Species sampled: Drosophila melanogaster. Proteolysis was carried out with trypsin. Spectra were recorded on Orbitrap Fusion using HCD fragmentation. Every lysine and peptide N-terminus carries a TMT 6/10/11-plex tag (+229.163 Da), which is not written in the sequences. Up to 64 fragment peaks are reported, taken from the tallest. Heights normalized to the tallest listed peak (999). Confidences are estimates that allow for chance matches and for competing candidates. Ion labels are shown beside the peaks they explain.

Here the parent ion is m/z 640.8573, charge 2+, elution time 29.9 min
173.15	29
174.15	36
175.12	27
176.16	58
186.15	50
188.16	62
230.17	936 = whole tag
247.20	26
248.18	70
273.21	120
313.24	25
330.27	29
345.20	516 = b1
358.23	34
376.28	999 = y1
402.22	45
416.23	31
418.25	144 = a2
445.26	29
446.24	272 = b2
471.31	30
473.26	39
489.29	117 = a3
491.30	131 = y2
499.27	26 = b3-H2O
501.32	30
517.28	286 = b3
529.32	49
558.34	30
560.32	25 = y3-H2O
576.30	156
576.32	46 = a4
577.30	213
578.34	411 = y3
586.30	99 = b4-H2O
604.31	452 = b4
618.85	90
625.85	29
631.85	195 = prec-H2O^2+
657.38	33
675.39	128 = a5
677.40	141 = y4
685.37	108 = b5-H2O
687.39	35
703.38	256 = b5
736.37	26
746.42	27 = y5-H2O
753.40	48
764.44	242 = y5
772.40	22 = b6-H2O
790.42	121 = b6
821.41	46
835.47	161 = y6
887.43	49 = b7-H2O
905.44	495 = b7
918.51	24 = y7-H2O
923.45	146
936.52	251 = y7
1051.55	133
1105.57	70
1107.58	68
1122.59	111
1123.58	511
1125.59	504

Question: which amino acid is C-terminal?
Lysine, written K.

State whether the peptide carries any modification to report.
No, there is none to report.

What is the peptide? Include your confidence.
DTASVSDK
Probability correct: 0.99
Competing matches: none close

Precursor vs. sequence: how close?
The calculated m/z comes out at 640.8585, for an error of -1.9 ppm.